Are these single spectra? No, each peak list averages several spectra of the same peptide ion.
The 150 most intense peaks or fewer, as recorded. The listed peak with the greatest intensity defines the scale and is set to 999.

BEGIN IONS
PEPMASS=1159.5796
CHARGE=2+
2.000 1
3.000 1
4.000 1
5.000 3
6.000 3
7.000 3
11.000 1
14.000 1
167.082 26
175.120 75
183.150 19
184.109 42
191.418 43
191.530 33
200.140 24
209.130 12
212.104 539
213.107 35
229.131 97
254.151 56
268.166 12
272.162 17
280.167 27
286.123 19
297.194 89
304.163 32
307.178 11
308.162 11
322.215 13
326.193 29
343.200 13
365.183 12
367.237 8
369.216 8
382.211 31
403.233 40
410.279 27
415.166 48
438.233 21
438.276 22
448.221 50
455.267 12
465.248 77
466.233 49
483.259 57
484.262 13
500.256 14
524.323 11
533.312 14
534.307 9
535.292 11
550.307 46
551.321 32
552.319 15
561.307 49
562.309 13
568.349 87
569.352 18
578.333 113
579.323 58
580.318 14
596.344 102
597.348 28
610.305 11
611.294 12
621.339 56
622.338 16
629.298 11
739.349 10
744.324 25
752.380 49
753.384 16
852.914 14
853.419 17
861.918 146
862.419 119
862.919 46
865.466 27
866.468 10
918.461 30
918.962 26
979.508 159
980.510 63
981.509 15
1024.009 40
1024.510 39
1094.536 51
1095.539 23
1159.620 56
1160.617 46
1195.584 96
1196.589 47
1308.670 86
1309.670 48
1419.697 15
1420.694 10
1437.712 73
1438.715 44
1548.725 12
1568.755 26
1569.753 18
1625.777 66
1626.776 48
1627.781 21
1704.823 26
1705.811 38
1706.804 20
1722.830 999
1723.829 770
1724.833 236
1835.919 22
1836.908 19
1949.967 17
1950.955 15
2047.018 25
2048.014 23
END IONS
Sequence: GTLPNIPGMELTDNLMAFVER
Confidence: 0.99
Elemental formula: C101H164N26O32S2
Theoretical neutral mass: 2317.1446 Da
Bond coverage: 18 of 20
Order not shown by the fragments: G1-L3
Assigned peaks:
- y15, 1722.830
- y15 isotope, 1723.829
- internal PN, 212.104
- y15 2nd isotope, 1724.833
- y8, 979.508
- y15++, 861.918
- y15++ isotope, 862.419
- b6-H2O, 578.333
- b6, 596.344
- y10, 1195.584
- a6, 568.349
- y11, 1308.670
- b5-H2O, 465.248
- y1, 175.120
- y12, 1437.712
- y14, 1625.777
- y8 isotope, 980.510
- b6-NH3, 579.323
- b5, 483.259
- b3-H2O, 254.151
- y5, 621.339
- y9, 1094.536
- y6, 752.380
- b5-NH3, 466.233
- y14 isotope, 1626.776
- y11 isotope, 1309.670
- internal PGME, 415.166
- y10 isotope, 1196.589
- y4, 550.307
- y15++ 2nd isotope, 862.919
- y12 isotope, 1438.715
- internal PN-CO, 184.109
- y3, 403.233
- y18++, 1024.009
- y18++ isotope, 1024.510
- y15-NH3, 1705.811
- internal PN isotope, 213.107
- y2, 304.163
- internal NIPG, 382.211
- y16++, 918.461
- b6 isotope, 597.348
- y7, 865.466
- y13, 1568.755
- y15-H2O, 1704.823
- y16++ isotope, 918.962
- y18, 2047.018
- y18 isotope, 2048.014
- y9 isotope, 1095.539
- y16, 1835.919
- internal LPNI, 438.276
- y14 2nd isotope, 1627.781
- y15-NH3 isotope, 1706.804
- internal PGM, 286.123
- y16 isotope, 1836.908
- a6 isotope, 569.352
- y13 isotope, 1569.753
- y15-H2O++ isotope, 853.419
- y17, 1949.967
- b3, 272.162
- y6 isotope, 753.384
- y5 isotope, 622.338
- y8 2nd isotope, 981.509
- y12-H2O, 1419.697
- y17 isotope, 1950.955
- y15-H2O++, 852.914
- b6-NH3 isotope, 580.318
- b5 isotope, 484.262
- internal IPG, 268.166
- a5, 455.267
- internal PGMELT, 629.298
- internal PNIPGM, 610.305
- y12-H2O isotope, 1420.694
- y7 isotope, 866.468
- b4, 369.216

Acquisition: Species sampled: Escherichia coli. Fragmentation by HCD.